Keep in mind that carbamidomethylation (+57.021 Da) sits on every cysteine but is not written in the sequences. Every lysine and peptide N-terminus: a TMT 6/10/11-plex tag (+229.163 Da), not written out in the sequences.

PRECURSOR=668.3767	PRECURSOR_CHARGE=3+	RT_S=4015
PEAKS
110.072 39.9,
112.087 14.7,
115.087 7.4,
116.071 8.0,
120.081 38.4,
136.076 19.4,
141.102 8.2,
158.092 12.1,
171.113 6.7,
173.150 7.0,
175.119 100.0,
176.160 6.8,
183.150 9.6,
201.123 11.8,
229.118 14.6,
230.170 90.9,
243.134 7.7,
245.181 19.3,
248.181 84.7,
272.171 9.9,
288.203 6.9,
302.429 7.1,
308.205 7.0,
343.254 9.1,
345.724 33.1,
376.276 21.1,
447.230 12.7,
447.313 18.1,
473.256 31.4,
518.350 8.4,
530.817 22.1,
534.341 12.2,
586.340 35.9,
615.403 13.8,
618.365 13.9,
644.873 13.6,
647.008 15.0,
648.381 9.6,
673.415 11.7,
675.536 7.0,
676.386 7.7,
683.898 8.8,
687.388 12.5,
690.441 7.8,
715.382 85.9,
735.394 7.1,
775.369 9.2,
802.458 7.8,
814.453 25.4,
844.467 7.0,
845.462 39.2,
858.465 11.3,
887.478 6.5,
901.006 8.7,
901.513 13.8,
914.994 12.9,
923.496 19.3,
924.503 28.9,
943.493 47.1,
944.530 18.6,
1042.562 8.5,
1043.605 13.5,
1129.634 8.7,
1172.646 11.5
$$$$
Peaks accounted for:
m/z 112.087: immonium R-NH3
m/z 120.081: immonium F
m/z 158.092: y1-NH3+
m/z 175.119: y1+
m/z 201.123: internal EV-CO
m/z 229.118: internal EV
m/z 230.170: cleaved tag
m/z 243.134: internal EL
m/z 288.203: y2+
m/z 345.724: y5++
m/z 473.256: b3+
m/z 530.817: y9++
m/z 534.341: y4+
m/z 586.340: b4+
m/z 644.873: y11++
m/z 673.415: y5-NH3+
m/z 687.388: a5+
m/z 690.441: y5+
m/z 715.382: b5+
m/z 735.394: b12++
m/z 814.453: b6+
m/z 845.462: y7-NH3+
m/z 858.465: b14++
m/z 943.493: b7+
m/z 944.530: y8-NH3+
m/z 1042.562: b8+
m/z 1043.605: y9-NH3+
m/z 1172.646: y10-NH3+
Top candidate: GGELEVEVVGDRVFLR
Confidence: 0.99
Error: +1.6 ppm
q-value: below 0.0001
Protein: Phenazine biosynthesis PhzC/PhzF protein (Synpcc7942_1598, Q31MU1)
Neutral mass: 2002.108 Da
Stretches of unproven order: G1-E3, V9-D11, V13-F14

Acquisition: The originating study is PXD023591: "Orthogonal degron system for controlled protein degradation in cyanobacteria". Sampled organism(s): Synechococcus elongatus PCC 7942 = FACHB-805. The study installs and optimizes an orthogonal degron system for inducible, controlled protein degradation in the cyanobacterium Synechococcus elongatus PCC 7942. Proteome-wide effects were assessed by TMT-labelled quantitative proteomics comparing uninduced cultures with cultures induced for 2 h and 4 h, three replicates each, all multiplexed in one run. Conditions of this sample: strain: PCC 7942; method: TMT labelling, nanoLC-MS/MS Q Exactive HF-X, HCD DDA; mixed conditions: uninduced, 2 h induced, 4 h induced degron system (3 replicates each). Proteins were cut into peptides with trypsin.